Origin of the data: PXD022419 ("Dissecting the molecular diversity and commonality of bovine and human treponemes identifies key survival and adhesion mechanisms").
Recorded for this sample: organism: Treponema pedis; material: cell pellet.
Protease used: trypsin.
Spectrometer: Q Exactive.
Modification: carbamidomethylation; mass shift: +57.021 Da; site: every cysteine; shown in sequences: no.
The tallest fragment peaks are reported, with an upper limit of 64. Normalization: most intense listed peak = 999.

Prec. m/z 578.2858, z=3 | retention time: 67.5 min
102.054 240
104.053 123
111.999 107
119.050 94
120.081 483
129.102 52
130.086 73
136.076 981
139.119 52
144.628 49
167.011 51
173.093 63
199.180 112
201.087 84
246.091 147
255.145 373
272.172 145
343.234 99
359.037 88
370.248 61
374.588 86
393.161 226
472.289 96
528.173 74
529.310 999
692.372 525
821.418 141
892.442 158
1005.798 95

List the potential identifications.
MNFFSTIAEYGSLPR, 0.99

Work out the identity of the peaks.
y2+ 272.172
y4+ 472.289
y5+ 529.310
y6+ 692.372
y7+ 821.418
b2+ 246.091
b3+ 393.161
y2-NH3+ 255.145
AE-CO internal 173.093
AE internal 201.087
imm(E) 102.054
imm(M) 104.053
imm(F) 120.081
imm(Y) 136.076

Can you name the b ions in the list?
b2 and b3.

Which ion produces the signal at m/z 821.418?
The signal at m/z 821.418 corresponds to y7+, namely the last 7 residues (EYGSLPR), charge 1+.

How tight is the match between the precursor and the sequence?
m/z (calc) = 578.2836; error = +3.8 ppm.